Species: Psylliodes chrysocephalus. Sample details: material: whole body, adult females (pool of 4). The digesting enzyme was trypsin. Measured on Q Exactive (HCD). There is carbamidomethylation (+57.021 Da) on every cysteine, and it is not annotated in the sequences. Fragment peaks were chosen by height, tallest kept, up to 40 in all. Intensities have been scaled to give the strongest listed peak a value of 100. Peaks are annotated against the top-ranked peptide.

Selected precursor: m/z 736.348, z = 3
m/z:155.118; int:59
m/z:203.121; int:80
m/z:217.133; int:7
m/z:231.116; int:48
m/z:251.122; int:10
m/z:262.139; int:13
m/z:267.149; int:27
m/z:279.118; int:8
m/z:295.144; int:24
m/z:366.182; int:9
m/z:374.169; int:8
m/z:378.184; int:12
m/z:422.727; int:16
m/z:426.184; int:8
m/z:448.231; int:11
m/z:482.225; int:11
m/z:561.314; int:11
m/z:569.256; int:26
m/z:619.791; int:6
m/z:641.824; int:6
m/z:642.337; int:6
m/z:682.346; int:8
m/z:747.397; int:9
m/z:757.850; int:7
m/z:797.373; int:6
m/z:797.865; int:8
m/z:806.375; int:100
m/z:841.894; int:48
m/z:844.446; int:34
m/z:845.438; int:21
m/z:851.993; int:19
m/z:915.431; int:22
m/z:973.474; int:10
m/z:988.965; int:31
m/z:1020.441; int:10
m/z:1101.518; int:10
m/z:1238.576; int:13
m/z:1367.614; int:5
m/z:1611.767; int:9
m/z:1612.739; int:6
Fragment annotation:
m/z 262.139: y2
m/z 482.225: y4
m/z 569.256: y5
m/z 682.346: y6
m/z 973.474: y8
m/z 1101.518: y9
m/z 1238.576: y10
m/z 619.791: y10++
m/z 1367.614: y11
m/z 757.850: y12++
m/z 806.375: y13++
m/z 841.894: y14++
m/z 915.431: y15++
m/z 988.965: y16++
m/z 231.116: b2
m/z 378.184: b3
m/z 797.373: y13-H2O++
m/z 797.865: y13-NH3++
m/z 203.121: a2
m/z 251.122: internal-MF-CO
m/z 267.149: internal-FF-CO
m/z 279.118: internal-MF
m/z 295.144: internal-FF
m/z 366.182: internal-FFA
m/z 374.169: internal-PFE
m/z 426.184: internal-MFF
Match: VMFFAPFEHQQYISGYDK - very high, 99%
PTMs: none; Formula: C105H143N23O28S; Explained intensity: 71%; Bonds covered: 13 of 17; Protein match: Vitellogenin (PSYICH_LOCUS4159, A0A9P0GA57); Residues: 998-1015; Species: Psylliodes chrysocephalus; Neutral mass: 2206.022 Da; Order not fixed by the main ion series: V1-M2, Q11-Y12, G15-Y16, D17-K18